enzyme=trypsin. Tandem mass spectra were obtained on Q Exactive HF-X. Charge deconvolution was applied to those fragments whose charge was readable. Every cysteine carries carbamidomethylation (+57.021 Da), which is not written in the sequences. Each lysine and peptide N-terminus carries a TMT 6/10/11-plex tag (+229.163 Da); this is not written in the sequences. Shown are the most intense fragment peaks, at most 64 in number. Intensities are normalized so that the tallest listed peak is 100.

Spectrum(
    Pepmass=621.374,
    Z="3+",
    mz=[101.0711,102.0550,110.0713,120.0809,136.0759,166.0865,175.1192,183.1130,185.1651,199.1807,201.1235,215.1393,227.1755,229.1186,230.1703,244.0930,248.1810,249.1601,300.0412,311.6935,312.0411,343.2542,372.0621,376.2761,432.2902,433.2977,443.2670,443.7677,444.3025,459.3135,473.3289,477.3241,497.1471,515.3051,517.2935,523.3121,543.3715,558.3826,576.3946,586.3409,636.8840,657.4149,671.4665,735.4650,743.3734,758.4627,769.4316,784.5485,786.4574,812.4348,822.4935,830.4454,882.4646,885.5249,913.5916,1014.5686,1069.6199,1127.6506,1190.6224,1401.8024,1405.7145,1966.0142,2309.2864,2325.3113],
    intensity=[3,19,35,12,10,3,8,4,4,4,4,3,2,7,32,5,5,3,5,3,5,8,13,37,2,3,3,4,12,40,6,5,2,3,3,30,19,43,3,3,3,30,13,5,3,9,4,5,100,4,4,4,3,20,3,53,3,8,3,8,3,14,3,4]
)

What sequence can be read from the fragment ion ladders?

Precursor record: m/z 621.374 | charge 3+ | neutral mass 1861.100 Da.

y ladder (C-terminus first), start = water + proton (19.018):
y1 376.2761: +357.2583 = K(+229.16)
y2 523.3121: +147.0360 = M(+15.99)
y4 735.4650: +212.1529 = perhaps L/I + V (order unknown)
Remaining mass between the last y ion and MH+: 1126.64 = an unresolved gap

b series read N-terminus first; origin at a proton (1.007):
b1 343.2542: +342.2469 = L/I with the terminal +229.16
b2 444.3025: +101.0483 = T
b3 543.3715: +99.0690 = V
b4 657.4149: +114.0434 = N
b5 786.4574: +129.0425 = E
b6 885.5249: +99.0675 = V
b7 1014.5686: +129.0437 = E
b8 1127.6506: +113.0820 = L/I

Combined: LTVNEVEL[212.1529 Da]M(+15.99)K. These steps give only the mass of each gap. L is written for L/I.

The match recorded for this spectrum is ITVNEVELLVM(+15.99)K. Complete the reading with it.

LV weighs 212.152, for the gap of 212.1529.
Calculated mass 1861.100 Da; observed 1861.100 Da.

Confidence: near certain, 99%
Ion assignments:
102.0550  imm(E)
183.1130  int. TV-H2O
199.1807  int. LL-CO
201.1235  int. TV
227.1755  int. LL
229.1186  int. EV
230.1703  intact tag
244.0930  int. NE
311.6935  y3²⁺
343.2542  b1
376.2761  y1
444.3025  b2
459.3135  y2-CH4SO
523.3121  y2
543.3715  b3
558.3826  y3-CH4SO
657.4149  b4
671.4665  y4-CH4SO
735.4650  y4
758.4627  a5
769.4316  b5-NH3
784.5485  y5-CH4SO
786.4574  b5
885.5249  b6
913.5916  y6-CH4SO
1014.5686  b7
1127.6506  b8